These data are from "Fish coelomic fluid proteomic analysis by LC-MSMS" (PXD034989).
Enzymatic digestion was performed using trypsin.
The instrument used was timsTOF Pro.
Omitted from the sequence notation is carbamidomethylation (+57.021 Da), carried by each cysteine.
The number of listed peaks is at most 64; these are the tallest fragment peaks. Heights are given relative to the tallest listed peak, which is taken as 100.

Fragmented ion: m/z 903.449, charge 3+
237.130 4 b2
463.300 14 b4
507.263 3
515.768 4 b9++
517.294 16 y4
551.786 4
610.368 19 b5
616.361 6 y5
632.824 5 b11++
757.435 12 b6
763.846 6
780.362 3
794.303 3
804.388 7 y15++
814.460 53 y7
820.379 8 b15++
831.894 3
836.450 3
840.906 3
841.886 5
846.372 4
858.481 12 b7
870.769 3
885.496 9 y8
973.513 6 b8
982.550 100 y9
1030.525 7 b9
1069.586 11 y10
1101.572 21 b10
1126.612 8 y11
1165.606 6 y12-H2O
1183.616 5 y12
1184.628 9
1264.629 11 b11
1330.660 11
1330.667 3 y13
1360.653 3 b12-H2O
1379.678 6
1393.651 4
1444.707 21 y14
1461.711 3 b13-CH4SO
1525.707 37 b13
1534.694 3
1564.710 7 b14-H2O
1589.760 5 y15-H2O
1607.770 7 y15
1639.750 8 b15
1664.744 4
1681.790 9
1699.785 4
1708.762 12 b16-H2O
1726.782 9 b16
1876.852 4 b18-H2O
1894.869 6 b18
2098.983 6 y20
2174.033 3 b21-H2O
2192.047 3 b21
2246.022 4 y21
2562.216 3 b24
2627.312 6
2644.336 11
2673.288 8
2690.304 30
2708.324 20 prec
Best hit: HVLIFFTDGAYNM[Oxidation]GGSPAPTVEQIK (99%)
Mods: oxidation on M13
Chemical formula: C123H186N30O37S
Intensity explained: 78%
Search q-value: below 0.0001
Neutral mass: 2707.325 Da
Order not fixed by the main ion series: H1-V2, P19-T20, E22-I24